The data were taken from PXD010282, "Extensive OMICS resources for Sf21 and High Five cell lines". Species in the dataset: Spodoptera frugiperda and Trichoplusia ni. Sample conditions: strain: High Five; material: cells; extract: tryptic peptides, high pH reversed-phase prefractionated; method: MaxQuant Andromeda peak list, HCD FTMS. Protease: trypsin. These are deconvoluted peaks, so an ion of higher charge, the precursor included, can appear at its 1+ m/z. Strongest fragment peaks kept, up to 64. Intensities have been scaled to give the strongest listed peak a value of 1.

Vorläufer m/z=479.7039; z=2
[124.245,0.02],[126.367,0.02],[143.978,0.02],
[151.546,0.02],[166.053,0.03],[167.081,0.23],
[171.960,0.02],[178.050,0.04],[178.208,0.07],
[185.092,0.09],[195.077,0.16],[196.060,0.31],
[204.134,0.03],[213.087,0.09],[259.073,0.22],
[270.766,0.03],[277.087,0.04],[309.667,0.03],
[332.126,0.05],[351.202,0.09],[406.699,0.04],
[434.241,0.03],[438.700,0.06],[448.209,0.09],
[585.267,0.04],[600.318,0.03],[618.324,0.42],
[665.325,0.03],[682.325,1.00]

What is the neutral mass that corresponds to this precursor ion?
957.393 Da, where the mass equals 2 times (m/z − 1.00728).

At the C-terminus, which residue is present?
K, that is, lysine.

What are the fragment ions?
682.325 y6 | 618.324 y6-CH4SO | 167.081 int. PS-H2O | 259.073 b2-H2O | 213.087 b2-CH4SO | 185.092 int. PS | 351.202 y3 | 332.126 int. M[Oxidation]PS | 585.267 y5 | 277.087 b2 | 204.134 y2 | 434.241 y4-CH4SO

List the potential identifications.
{"EM[Oxidation]PSM[Oxidation]FGK": 0.99}

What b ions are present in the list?
b2.

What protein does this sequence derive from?
EH domain-containing protein 3 (LOC113499725, A0A7E5W7A8, Trichoplusia ni), residues 314 to 321.

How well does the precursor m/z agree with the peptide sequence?
The m/z calculates to 479.7041, so the error is -0.4 ppm.

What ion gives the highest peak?
m/z: 682.325 | Ion: y6 | Description: the last 6 residues (PSMFGK), charge 1+